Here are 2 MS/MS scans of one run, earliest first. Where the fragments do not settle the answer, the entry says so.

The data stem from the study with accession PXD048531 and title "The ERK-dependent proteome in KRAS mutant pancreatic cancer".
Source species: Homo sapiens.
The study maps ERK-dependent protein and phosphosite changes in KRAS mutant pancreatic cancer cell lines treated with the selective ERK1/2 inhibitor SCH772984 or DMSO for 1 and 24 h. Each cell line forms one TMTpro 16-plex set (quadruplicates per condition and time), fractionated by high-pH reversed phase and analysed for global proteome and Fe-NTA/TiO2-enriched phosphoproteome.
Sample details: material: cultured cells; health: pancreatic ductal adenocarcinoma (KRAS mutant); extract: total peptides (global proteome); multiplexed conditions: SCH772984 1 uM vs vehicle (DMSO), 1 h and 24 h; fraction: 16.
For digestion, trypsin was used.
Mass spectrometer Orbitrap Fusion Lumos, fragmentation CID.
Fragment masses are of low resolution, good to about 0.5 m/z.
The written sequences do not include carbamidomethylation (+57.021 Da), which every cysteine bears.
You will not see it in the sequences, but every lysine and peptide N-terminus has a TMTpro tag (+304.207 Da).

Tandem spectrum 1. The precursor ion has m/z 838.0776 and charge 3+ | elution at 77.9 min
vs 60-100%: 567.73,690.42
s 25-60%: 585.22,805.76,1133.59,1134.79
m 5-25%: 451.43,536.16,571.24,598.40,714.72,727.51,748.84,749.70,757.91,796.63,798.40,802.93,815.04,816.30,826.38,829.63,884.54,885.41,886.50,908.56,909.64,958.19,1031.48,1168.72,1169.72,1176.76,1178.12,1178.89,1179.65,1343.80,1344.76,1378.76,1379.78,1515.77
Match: VM(+15.99)NMEESNN(+0.98)GSLSAEFK
Confidence: uncertain, 45%
Runners-up: VMNM(+15.99)EESNN(+0.98)GSLSAEFK - outside chance, 35%; VMNM(+15.99)EESN(+0.98)NGSLSAEFK - outside chance, 10%
Taxon: Homo sapiens; Measured neutral mass: 2511.211 Da
Interpreted peaks (first sequence):
* 451.43 = y1
* 598.40 = y2
* 714.72 = b10^2
* 727.51 = y3
* 748.84 = b11-H2O^2
* 757.91 = b11^2
* 796.63 = b4
* 798.40 = y4
* 805.76 = b12-H2O^2
* 884.54 = b14-H2O^2
* 885.41 = y5
* 886.50 = y5 isotope
* 908.56 = b5-NH3
* 909.64 = b5-NH3 isotope
* 958.19 = b15^2
* 1031.48 = b16^2

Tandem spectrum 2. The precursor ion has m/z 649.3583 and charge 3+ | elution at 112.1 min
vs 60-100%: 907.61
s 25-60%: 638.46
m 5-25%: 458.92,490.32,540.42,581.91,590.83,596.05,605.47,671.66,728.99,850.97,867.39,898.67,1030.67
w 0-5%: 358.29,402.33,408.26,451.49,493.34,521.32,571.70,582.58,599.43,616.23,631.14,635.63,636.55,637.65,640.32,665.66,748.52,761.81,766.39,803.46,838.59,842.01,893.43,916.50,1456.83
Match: LAQEGIYTLYPFIN
Confidence: probable, 90%
Theoretical neutral mass: 1945.0522 Da; Error: +0.5 ppm; Bond coverage: 7 of 13; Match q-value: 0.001; Taxon: Homo sapiens; Measured neutral mass: 1945.053 Da
Interpreted peaks:
* 458.92 = b6^2
* 490.32 = y4
* 540.42 = b7^2
* 581.91 = b8-H2O^2
* 590.83 = b8^2
* 599.43 = b3-H2O
* 638.46 = b9-H2O^2
* 728.99 = b10^2
* 748.52 = y6-H2O
* 766.39 = y6
* 803.46 = b5
* 842.01 = b12-H2O^2
* 850.97 = b12^2
* 867.39 = y7
* 898.67 = b13-H2O^2
* 907.61 = b13^2
* 916.50 = b6
* 1030.67 = y8
* 1456.83 = b10